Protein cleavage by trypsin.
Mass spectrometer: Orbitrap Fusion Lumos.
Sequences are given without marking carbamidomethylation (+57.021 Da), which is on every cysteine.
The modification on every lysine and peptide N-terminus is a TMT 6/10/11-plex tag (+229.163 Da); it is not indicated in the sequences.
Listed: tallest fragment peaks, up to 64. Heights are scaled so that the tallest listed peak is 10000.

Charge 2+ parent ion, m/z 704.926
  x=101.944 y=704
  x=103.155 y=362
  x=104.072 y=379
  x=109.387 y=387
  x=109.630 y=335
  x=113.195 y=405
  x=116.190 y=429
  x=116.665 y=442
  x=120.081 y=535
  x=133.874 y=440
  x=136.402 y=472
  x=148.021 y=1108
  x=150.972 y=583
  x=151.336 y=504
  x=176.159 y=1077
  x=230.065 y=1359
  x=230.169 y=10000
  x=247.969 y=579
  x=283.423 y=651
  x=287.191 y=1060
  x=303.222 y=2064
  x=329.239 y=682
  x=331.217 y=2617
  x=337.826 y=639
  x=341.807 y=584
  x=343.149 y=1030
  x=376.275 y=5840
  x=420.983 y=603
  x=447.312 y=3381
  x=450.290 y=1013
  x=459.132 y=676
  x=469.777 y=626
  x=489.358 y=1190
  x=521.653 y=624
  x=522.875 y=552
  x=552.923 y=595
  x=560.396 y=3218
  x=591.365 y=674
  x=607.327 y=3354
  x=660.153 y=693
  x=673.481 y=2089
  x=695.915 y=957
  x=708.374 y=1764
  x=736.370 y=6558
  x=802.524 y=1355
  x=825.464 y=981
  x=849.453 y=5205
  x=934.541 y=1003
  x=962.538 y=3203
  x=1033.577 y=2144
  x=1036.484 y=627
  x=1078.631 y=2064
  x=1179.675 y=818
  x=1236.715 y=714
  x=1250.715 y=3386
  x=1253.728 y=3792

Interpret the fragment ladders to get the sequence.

Precursor m/z 704.926, charge 2+, neutral mass 1407.837 Da.

y series, C-terminal residue first, counted from water plus a proton (19.018):
y1 376.275: +357.257 = K(+229.16)
y2 447.312: +71.037 = A
y3 560.396: +113.084 = L/I
y4 673.481: +113.085 = L/I
y5 802.524: +129.043 = E
y7 1078.631: +276.107 = a gap (could be E + F, in either order)
Subtract the last y ion from the whole peptide (MH+): 330.21 = T with the terminal +229.16

Reading from the N-terminal end, the b series starts at a proton (1.007):
b1 331.217: +330.210 = T with the terminal +229.16
b3 607.327: +276.110 = a gap (could be E + F, in either order)
b4 736.370: +129.043 = E
b5 849.453: +113.083 = L/I
b6 962.538: +113.085 = L/I
b7 1033.577: +71.039 = A
Interval from the last b ion to the full peptide (MH+ less H2O): 357.26 = K(+229.16)

So far the sequence reads T(276.110 Da)ELLAK, with masses in place of the unread parts. Any L could be I.

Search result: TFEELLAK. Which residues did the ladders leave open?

276.110 = FE (calculated 276.111)
The whole peptide comes to 1407.838 Da, against 1407.837 measured.

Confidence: 0.99
Fragment ions: immonium F (120.081), tag ion (230.169), a1 (303.222), b1 (331.217), y1 (376.275), y2 (447.312), a2 (450.290), y3 (560.396), b3 (607.327), y4 (673.481), parent-H2O++ (695.915), a4 (708.374), b4 (736.370), y5 (802.524), b5 (849.453), a6 (934.541), b6 (962.538), b7 (1033.577), y7 (1078.631)